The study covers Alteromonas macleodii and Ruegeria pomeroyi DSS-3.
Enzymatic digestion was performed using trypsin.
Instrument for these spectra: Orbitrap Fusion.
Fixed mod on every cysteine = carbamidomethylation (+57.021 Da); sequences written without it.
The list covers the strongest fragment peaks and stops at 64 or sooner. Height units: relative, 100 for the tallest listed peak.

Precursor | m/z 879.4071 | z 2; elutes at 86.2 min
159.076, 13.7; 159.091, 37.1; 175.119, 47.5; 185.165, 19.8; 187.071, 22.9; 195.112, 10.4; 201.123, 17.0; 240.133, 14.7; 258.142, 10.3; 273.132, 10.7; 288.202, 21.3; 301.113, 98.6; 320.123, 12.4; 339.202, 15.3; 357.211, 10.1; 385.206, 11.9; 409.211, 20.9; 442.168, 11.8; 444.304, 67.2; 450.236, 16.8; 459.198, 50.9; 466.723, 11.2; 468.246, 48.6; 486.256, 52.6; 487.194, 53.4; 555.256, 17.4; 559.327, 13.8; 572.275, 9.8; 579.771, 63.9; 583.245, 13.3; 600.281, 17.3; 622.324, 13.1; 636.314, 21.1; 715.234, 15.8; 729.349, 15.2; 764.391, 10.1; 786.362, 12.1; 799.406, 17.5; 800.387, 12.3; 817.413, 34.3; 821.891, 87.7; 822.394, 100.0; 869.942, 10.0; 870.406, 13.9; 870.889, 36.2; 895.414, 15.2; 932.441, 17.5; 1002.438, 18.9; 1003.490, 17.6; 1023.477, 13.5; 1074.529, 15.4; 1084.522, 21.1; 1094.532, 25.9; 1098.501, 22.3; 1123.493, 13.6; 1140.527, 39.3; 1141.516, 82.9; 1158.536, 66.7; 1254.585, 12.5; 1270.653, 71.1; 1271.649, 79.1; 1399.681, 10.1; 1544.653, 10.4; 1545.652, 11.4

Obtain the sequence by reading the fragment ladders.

The precursor sits at m/z 879.4071 with charge 2+, so the neutral mass is 1756.800 Da.

For the y series, read from the C-terminus and start from water plus a proton (19.018):
y1 175.119: +156.101 = R
y2 288.202: +113.083 = L/I
y3 444.304: +156.102 = R
y4 559.327: +115.023 = D
y6 817.413: +258.086 = perhaps E + E
y7 932.441: +115.028 = D
y9 1158.536: +226.095 = a mass that would fit E + P
MH+ - last y ion: 599.27 = a gap (residues unknown)

The b ions, taken from the N-terminus, build up from a proton (1.007):
b ion 187.071: +186.064 = a mass that would fit W, or A + D, or E + G
b ion 301.113: +114.042 = N
b ion 487.194: +186.081 = W
b ion 600.281: +113.087 = L/I

Result: <186.064>NWL<226.095>D<258.086>DRLR, incomplete where a mass is shown. L stands for leucine or isoleucine, which have the same mass.

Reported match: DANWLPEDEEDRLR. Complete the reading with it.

Gap 186.064 -> DA (186.064)
Gap 226.095 -> PE (226.095)
Gap 258.086 -> EE (258.085)
Calculated mass 1756.802 Da; observed 1756.800 Da.

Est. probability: 0.99
Labelled peaks: 175.119 -> y1; 288.202 -> y2; 444.304 -> y3; 559.327 -> y4; 817.413 -> y6; 932.441 -> y7; 466.723 -> y7²⁺; 1158.536 -> y9; 579.771 -> y9²⁺; 636.314 -> y10²⁺; 729.349 -> y11²⁺; 821.891 -> y13²⁺; 187.071 -> b2; 301.113 -> b3; 487.194 -> b4; 600.281 -> b5; 799.406 -> y6-H2O; 800.387 -> y6-NH3; 1140.527 -> y9-H2O; 1141.516 -> y9-NH3; 1254.585 -> y10-NH3; 583.245 -> b5-NH3; 159.076 -> a2; 459.198 -> a4; 870.406 -> precursor-H2O²⁺; 870.889 -> precursor-NH3²⁺; 159.091 -> W immonium; 822.394 -> y13²⁺ iso1
Another precursor seems to contribute: EVKEPVAAEIDDELAK, 2+, precursor 878.45. Ions: 357.211 -> b3; 486.256 -> b4; 1003.490 -> y9; 1074.529 -> y10; 1270.653 -> y12